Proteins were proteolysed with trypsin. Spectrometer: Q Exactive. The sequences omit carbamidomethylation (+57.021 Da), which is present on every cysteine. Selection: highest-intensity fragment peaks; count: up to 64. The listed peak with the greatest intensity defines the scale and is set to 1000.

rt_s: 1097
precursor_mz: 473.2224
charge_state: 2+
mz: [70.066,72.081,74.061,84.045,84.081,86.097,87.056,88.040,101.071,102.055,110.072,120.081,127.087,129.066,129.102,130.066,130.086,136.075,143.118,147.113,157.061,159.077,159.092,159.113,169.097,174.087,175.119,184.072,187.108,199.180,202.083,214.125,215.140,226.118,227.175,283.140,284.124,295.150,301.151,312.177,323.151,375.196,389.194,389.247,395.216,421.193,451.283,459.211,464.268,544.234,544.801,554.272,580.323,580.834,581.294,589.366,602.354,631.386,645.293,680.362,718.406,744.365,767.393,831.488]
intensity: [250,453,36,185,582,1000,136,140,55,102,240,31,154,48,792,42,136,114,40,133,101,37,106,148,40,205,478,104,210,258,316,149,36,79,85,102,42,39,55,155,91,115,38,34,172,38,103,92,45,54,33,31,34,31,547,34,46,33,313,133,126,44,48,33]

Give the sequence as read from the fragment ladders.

For the precursor at m/z 473.2224 in charge state 2+, the neutral mass is 944.430 Da.

y ladder, read from the C-terminal end, beginning with water plus a proton (19.018):
y1 175.119: +156.101 = R
y2 312.177: +137.058 = H
y3 459.211: +147.034 = M(+15.99)
y4 645.293: +186.082 = W
y5 744.365: +99.072 = V
Remainder from the last y ion to MH+: 201.07 = maybe N + S; order not shown

b fragments, read from the N-terminus, starting with one proton (1.007):
b2 202.083: +201.076 = maybe N + S; order not shown
b3 301.151: +99.068 = V

Reading, N- to C-terminus: <gap 201.076>VWM[Oxidation]HR (unresolved stretches are given as masses).

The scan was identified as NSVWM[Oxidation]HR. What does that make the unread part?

The gap of 201.076 is NS, calculated 201.075.
The peptide's calculated mass is 944.429 Da.

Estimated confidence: 99%
Explained peaks: immonium V (72.081), a(1) (87.056), immonium H (110.072), immonium W (159.092), a(2) (174.087), y(1) (175.119), b(2)-H2O (184.072), b(2) (202.083), b(3)-H2O (283.140), b(3)-NH3 (284.124), y(2)-NH3 (295.150), b(3) (301.151), y(2) (312.177), y(4)(2+) (323.151), y(3)-CH4SO (395.216), y(3) (459.211), y(4)-CH4SO (581.294), y(4) (645.293), y(5)-CH4SO (680.362), y(5) (744.365), y(6)-CH4SO (767.393)